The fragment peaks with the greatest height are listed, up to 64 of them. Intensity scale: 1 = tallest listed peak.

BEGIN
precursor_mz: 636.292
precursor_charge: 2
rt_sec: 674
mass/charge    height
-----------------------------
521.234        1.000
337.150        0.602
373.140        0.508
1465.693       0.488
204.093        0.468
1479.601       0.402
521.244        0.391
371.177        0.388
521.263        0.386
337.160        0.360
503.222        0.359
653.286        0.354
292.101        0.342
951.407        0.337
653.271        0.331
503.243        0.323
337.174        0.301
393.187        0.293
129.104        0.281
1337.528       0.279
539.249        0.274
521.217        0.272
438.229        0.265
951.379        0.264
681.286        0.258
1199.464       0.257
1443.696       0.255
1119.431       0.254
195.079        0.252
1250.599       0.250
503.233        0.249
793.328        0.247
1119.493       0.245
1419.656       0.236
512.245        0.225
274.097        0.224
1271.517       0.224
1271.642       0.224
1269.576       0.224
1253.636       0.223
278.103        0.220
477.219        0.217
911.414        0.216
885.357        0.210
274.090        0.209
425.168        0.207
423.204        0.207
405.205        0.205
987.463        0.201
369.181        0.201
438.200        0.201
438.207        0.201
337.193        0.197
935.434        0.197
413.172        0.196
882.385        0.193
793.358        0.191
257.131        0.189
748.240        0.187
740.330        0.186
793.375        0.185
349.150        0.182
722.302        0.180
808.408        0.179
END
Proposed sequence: [Gln->pyro-Glu]-QPQTTGGSAASVNA (99%)
Theoretical neutral mass: 1270.5790 Da
Share of listed intensity explained: 23%
Bond coverage: 7 of 13
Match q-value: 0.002
Neutral mass: 1270.569 Da
What each peak is:
204.093  y2
337.150  b3
438.200  b4
521.234  b5-18
539.249  b5
653.286  b7
722.302  b8-18
740.330  b8
793.358  b9-18
882.385  b10
935.434  y11
951.407  b11-18

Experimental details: The biological source of the sample is Homo sapiens. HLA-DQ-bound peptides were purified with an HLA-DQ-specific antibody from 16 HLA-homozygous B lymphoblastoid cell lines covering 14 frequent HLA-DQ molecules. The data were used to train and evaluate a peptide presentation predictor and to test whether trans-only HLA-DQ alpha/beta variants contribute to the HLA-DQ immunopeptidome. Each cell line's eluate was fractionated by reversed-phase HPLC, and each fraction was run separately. Sample details: run type: fraction series; strain: IHW09090; material: HLA-homozygous B lymphoblastoid cells; medium: RPMI with 15% fetal bovine serum and sodium pyruvate; extract: HLA-DQ-bound peptides (SPVL3 antibody affinity eluate); fraction: RP-HPLC fraction 15. Was there a digestion step? No, the peptides were measured without protease treatment. Instrument | TripleTOF 5600.